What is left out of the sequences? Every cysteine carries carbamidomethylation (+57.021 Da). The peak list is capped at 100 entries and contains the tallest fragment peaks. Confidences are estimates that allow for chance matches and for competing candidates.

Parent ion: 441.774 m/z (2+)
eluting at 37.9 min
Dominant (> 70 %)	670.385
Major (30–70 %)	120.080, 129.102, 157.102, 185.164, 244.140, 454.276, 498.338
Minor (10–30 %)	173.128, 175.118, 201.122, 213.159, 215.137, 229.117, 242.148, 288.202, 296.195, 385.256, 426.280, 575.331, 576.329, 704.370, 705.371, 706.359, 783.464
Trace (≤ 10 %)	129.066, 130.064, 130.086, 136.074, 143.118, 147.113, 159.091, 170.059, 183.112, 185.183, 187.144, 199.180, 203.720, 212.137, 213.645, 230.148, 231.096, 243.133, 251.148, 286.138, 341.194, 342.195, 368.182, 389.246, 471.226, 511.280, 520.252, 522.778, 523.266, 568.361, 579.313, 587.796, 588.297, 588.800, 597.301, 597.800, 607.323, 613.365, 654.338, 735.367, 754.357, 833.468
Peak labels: 175.118 = y1, 288.202 = y2, 385.256 = y3, 498.338 = y4, 613.365 = y5, 670.385 = y6, 783.464 = y7, 213.159 = b2, 185.164 = a2, 286.138 = internal LGD
Shortlist:
- VLGDIPLR: 99%
PTMs: none
Formula: C40H71N11O11
Monoisotopic mass: 881.5335 Da
Explained intensity: 32%
Bond coverage: 7 of 7
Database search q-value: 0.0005

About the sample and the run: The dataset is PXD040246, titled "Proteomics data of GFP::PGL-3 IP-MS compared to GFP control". The sample originates from Caenorhabditis elegans. Sample details: material: embryos; treatment: heat stress (26 °C); extract: GFP-Trap immunoprecipitation. The protease used was trypsin. These are HCD spectra acquired on Orbitrap Exploris 480.